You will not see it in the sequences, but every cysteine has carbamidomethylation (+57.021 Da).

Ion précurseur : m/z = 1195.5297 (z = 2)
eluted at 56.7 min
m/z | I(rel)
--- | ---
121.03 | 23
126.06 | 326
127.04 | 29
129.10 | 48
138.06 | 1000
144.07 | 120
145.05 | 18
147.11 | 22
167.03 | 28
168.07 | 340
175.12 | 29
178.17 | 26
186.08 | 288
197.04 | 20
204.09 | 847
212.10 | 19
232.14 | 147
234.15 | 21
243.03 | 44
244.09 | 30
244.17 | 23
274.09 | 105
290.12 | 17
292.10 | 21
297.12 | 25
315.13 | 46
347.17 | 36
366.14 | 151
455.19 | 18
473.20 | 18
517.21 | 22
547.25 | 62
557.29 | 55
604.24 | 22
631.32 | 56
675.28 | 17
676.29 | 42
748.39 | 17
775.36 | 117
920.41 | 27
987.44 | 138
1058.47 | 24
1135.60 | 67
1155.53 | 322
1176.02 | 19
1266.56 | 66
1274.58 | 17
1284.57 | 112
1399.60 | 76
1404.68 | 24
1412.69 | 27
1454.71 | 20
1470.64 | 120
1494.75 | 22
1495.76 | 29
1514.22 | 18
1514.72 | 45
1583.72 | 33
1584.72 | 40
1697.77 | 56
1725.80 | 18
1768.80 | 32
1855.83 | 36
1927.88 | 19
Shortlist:
- SSSAMASANLADEPAPDVEAEDGR, probability 99%
Modified residues: none
Molecular formula: C95H152N28O42S
Precursor error: +4.6 ppm
Share of listed intensity explained: 29%
Cleavages seen: 16 of 23
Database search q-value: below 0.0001
Taxon: Mus musculus
Neutral mass: 2389.045 Da
Order not fixed by the main ion series: S1-A6, P16-D17, A20-E21
Labelled peaks: 175.12 y1, 232.14 y2, 347.17 y3, 547.25 y5, 676.29 y6, 775.36 y7, 987.44 y9, 1058.47 y10, 1155.53 y11, 1284.57 y12, 1399.60 y13, 1470.64 y14, 1583.72 y15, 1697.77 y16, 1768.80 y17, 1855.83 y18, 920.41 b10, 1266.56 y12-H2O, 244.09 b3-H2O, 315.13 b4-H2O, 517.21 b6-H2O, 604.24 b7-H2O, 675.28 b8-H2O, 290.12 int SAM, 1584.72 y15+i

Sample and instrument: The sample: organism: Mus musculus; material: brain; treatment: untreated; extract: MAX glycopeptide enrichment. enzyme=trypsin. The fragmentation method was HCD, and the measurements were made on Orbitrap Fusion Lumos.